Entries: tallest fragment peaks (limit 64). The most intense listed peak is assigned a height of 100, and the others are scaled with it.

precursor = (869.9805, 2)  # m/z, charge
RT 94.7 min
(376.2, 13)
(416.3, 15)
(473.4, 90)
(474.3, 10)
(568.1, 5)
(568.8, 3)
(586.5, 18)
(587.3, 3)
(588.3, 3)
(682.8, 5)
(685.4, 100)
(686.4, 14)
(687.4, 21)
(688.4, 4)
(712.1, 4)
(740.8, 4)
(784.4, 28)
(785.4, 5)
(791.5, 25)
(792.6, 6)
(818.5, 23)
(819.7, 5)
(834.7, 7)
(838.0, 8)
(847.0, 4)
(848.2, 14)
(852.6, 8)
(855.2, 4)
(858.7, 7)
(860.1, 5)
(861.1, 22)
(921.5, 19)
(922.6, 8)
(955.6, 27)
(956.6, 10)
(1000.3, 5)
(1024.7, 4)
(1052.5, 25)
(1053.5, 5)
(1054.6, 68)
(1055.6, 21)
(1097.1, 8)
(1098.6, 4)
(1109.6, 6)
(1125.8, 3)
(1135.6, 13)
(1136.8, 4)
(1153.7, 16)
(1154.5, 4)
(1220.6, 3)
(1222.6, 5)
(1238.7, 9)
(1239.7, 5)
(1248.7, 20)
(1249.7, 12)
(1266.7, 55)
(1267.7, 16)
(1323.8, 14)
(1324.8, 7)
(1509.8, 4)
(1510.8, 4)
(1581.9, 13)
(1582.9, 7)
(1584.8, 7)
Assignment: [+229.1629]-GEGPDVHMTLPK[+229.1629] [high]
Elemental formula: C71[13C]8H129N17[15N]2O22S; Calculated monoisotopic mass: 1737.9489 Da; Bonds covered: 8 of 11; Organism: Homo sapiens; Order not fixed by the main ion series: G1-E2, G3-D5
Assignments: {"y1": 376.2, "b2": 416.3, "y2": 473.4, "y2 iso1": 474.3, "y3": 586.5, "y3 iso1": 587.3, "b5": 685.4, "b5 iso1": 686.4, "y4": 687.4, "y4 iso1": 688.4, "b6": 784.4, "b6 iso1": 785.4, "y5": 818.5, "y5 iso1": 819.7, "precursor-H2O^2+": 861.1, "b7": 921.5, "b7 iso1": 922.6, "y6": 955.6, "y6 iso1": 956.6, "b8": 1052.5, "b8 iso1": 1053.5, "y7": 1054.6, "y7 iso1": 1055.6, "b9-H2O": 1135.6, "b9-H2O iso1": 1136.8, "b9": 1153.7, "b9 iso1": 1154.5, "a10": 1238.7, "b10-H2O": 1248.7, "y9 or b10": 1266.7, "y10": 1323.8, "y10 iso1": 1324.8}

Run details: The sample was taken from Homo sapiens. On-bead tryptic digestion of proximity-labeled proteins, TMT 11-plex labeling, high-pH reversed-phase fractionation into eight fractions; nanoLC C18 50 cm, Orbitrap Fusion with multinotch SPS-MS3 quantitation. Protease: trypsin. Precursors were fragmented using CID; instrument: Orbitrap Fusion. Expect fragment mass errors of up to 0.5 m/z.